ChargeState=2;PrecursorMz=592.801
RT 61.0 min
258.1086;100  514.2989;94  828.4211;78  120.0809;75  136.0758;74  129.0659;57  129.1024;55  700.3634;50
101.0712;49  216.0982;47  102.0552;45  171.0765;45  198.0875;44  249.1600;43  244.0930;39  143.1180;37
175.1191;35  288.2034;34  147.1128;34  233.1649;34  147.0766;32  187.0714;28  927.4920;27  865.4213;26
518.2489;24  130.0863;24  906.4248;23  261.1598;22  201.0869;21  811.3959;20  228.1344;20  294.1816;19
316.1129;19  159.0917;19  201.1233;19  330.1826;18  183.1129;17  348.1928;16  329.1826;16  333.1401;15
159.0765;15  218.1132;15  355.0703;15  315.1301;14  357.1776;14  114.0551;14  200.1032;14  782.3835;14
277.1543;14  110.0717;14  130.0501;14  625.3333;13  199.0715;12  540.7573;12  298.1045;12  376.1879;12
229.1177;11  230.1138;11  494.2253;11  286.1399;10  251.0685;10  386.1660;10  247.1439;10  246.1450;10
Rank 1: AGEVQE(cam)PELR
Certainty: probable, 90%
Modifications: carbamidomethylation on E6
Bonds covered: 7 of 9
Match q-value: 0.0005
Protein match: Zinc-alpha-2-glycoprotein (AZGP1, P25311)
Location: 242-251
Species: Homo sapiens
Order not shown by the fragments: A1-G2, P7-E8
Identified fragments:
| m/z | ion |
|---|---|
| 175.1191 | y1 |
| 288.2034 | y2 |
| 514.2989 | y4 |
| 700.3634 | y5 |
| 828.4211 | y6 |
| 927.4920 | y7 |
| 129.0659 | b2 |
| 258.1086 | b3 |
| 357.1776 | b4 |
| 811.3959 | y6-NH3 |
| 101.0712 | a2 |
| 230.1138 | a3 |
| 329.1826 | a4 |
| 286.1399 | GEV internal |
| 102.0552 | imm(E) |

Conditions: The sample was sourced from Homo sapiens. The study evaluates tape stripping of the stratum corneum as a non-invasive way to profile the skin proteome in actinic keratosis. Tape strips from lesional and normal skin of five patients were analysed by label-free LC-MS/MS, each in two technical replicate injections. Sample details: material: skin stratum corneum (tape strip); clinical group: actinic keratosis lesion. Protease for the digest: trypsin. Recorded with HCD fragmentation (instrument: Q Exactive).